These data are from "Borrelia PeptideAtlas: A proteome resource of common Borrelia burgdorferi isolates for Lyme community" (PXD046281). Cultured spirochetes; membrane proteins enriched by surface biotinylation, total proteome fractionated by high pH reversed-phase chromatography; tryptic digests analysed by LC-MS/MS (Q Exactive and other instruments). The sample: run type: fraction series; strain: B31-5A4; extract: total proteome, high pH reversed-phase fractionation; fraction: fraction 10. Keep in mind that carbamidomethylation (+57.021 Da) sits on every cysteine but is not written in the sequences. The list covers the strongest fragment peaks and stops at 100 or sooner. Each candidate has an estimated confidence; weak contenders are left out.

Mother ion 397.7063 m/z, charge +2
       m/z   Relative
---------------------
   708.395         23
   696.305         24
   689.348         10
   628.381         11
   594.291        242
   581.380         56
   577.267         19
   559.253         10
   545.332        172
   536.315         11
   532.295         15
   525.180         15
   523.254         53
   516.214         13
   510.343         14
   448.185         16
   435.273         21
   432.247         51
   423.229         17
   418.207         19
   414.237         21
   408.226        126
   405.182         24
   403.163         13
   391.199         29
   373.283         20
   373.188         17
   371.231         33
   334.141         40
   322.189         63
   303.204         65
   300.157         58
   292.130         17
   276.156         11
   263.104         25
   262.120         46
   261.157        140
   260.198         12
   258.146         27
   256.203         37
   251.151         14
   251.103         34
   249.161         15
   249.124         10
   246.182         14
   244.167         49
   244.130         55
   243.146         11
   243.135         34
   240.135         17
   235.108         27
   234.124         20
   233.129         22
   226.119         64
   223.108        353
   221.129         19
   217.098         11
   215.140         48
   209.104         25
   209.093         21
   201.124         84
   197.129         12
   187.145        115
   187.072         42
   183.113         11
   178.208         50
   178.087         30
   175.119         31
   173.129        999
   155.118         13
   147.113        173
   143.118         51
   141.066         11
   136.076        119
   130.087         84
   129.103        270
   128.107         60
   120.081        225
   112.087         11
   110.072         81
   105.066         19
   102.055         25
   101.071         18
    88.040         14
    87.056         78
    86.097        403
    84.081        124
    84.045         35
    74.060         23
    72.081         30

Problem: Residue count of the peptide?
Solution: 7 amino acid residues.

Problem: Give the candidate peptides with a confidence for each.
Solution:
  SLAN(deam)FNK, 99%

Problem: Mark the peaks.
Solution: 84.081 = immonium K-17 | 86.097 = immonium L/I | 87.056 = immonium N | 120.081 = immonium F | 129.103 = y1-18 | 130.087 = y1-17 | 147.113 = y1 | 173.129 = a2 | 183.113 = b2-18 | 187.072 = int AN(deam) | 201.124 = b2 | 234.124 = int FN-28 | 235.108 = int N(deam)F-28 | 243.146 = y2-18 | 244.130 = y2-17 | 244.167 = a3 | 261.157 = y2 | 262.120 = int FN | 263.104 = int N(deam)F | 300.157 = int LAN(deam) | 334.141 = int AN(deam)F | 391.199 = y3-17 | 408.226 = y3 | 448.185 = int AN(deam)FN | 523.254 = y4 | 577.267 = y5-17 | 594.291 = y5

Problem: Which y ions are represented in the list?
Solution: y1, y2, y3, y4 and y5.

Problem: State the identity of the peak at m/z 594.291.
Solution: The annotation at m/z 594.291 is y5, which stands for the last 5 residues (ANFNK), charge 1+.

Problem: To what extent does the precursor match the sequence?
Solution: Using the theoretical m/z of 397.7058, one obtains an error of +1.3 ppm.

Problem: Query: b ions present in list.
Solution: b2.